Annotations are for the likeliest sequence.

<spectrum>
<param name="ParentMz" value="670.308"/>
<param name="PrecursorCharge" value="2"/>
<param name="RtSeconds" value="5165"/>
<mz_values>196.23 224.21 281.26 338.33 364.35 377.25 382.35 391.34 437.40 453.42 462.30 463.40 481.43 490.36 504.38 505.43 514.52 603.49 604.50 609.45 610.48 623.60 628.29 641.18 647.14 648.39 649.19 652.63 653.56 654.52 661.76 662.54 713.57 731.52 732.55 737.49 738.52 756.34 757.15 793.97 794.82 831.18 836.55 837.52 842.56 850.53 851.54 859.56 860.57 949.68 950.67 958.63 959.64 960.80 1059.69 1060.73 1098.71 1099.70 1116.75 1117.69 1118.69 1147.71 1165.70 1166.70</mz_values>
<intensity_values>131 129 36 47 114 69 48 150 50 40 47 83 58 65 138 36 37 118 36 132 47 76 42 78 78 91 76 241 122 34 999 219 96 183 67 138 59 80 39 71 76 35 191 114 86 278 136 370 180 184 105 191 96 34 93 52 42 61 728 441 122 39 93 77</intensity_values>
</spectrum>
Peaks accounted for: no assignments
Rank 1: no confident match

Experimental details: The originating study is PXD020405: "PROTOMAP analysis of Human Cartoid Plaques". Sample: Homo sapiens. Sample conditions: material: carotid atherosclerotic plaque tissue; clinical group: carotid atherosclerosis; method: SDS-PAGE in-gel tryptic digest, label-free LC-MS/MS; fraction: gel band 1. Proteins were digested with trypsin. Fragmented by CID. Expect fragment mass errors of up to 0.5 m/z.